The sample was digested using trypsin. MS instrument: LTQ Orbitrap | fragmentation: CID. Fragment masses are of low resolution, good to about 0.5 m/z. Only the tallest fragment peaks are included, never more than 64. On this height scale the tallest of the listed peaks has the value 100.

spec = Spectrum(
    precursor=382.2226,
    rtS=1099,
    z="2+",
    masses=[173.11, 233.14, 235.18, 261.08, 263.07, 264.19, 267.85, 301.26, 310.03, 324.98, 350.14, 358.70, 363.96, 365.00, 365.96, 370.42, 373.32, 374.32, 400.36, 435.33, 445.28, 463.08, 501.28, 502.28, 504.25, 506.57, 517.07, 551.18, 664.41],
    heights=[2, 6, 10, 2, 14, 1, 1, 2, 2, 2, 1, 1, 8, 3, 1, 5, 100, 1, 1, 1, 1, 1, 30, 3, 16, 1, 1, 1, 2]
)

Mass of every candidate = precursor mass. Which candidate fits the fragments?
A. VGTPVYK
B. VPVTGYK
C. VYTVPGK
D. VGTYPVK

C, VYTVPGK.

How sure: 0.95
Explained peaks: 235.18 is a2 | 263.07 is b2 | 301.26 is y3 | 363.96 is b3 | 373.32 is prec-H2O++ | 501.28 is y5 | 502.28 is y5 iso1